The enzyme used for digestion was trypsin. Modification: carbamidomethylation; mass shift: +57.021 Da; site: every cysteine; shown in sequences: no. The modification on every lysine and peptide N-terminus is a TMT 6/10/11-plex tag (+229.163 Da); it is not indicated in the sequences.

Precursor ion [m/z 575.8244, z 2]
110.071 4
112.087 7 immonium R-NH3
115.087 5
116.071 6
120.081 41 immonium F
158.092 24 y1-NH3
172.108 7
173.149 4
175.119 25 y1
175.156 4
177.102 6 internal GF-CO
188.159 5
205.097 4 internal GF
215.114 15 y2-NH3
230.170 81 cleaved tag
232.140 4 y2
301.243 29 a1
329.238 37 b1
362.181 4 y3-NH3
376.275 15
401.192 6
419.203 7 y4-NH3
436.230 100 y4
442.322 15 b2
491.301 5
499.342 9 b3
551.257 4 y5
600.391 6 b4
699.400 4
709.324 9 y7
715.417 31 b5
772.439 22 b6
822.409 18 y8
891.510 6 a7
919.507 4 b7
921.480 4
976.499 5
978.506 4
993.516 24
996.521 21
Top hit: VLGTDGFGR
Chance of being right: 0.99
Other contenders: none in contention
Intensity explained: 81% | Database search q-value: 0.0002